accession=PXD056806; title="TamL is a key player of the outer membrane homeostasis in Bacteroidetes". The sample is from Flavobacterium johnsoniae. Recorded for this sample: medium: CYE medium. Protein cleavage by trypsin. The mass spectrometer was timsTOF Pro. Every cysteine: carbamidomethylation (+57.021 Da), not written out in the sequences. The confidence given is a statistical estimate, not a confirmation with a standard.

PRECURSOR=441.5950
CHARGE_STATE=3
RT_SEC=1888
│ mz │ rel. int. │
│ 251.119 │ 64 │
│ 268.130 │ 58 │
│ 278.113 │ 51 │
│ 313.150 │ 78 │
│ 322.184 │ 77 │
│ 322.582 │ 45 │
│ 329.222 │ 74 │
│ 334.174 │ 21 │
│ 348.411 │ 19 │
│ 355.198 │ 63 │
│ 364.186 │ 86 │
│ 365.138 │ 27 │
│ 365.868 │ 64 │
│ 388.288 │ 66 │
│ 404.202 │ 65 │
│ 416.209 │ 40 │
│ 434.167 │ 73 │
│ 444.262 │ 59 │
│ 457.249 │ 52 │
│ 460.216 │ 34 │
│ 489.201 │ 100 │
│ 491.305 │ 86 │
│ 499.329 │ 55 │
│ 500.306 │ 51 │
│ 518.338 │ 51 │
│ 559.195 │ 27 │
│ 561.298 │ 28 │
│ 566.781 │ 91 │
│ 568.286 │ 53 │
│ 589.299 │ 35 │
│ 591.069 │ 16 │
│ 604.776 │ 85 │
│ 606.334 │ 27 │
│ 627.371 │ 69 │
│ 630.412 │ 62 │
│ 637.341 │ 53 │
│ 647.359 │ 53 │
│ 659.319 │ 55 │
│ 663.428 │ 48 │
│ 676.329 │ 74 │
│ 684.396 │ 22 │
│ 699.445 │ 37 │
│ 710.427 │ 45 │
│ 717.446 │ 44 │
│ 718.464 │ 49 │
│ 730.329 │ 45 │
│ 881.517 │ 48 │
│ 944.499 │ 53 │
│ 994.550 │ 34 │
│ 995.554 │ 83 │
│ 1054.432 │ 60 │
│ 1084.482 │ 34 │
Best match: SKLNYSLELKK, 0.90
Molecular formula: C60H103N15O18; Monoisotopic mass: 1321.7606 Da; Explained intensity: 22%; Backbone bonds with an ion: 4 of 10; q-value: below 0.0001; Source protein: Hypothetical lipoprotein (Fjoh_4206, A5FC53); Location: 151-161; Species: Flavobacterium johnsoniae; Stretches of unproven order: S1-L3, N4-Y5, L7-E8, L9-K11
Peak assignments: y3 (388.288), y5 (630.412), y6 (717.446), y8 (994.550), b3 (329.222), y4-H2O (499.329), y4-NH3 (500.306), y6-H2O (699.445), b5-NH3 (589.299), b6-NH3 (676.329), internal-YSL (364.186)